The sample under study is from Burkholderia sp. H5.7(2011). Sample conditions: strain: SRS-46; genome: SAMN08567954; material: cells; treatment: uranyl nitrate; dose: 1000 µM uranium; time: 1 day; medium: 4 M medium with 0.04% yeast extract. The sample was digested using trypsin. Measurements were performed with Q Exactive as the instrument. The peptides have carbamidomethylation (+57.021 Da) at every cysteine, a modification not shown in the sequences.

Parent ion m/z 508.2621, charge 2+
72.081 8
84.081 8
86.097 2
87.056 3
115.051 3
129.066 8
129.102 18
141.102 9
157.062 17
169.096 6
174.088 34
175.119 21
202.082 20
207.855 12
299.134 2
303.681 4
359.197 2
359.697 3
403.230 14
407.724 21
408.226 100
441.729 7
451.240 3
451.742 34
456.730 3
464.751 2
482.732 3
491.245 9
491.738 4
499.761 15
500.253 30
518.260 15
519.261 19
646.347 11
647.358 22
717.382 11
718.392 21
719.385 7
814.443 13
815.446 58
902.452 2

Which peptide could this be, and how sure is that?
NSPAKDVER
Est. probability: 99%
Not ruled out: none

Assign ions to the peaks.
{"a2": 174.088, "y1": 175.119, "y7²⁺": 407.724, "b2": 202.082, "y4": 518.260, "y3": 403.230, "y7": 814.443, "y5": 646.347, "y6": 717.382, "immonium V": 72.081, "immonium K-NH3": 84.081, "a1": 87.056, "y8²⁺": 451.240, "y6²⁺": 359.197, "b3": 299.134}

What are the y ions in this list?
y1, y3, y4, y5, y6, y7 and y8.

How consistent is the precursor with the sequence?
A theoretical m/z of 508.2620 puts the error at +0.2 ppm.

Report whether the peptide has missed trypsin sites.
Missed cleavages: 1; C-terminal to K5.

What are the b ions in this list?
b2 and b3.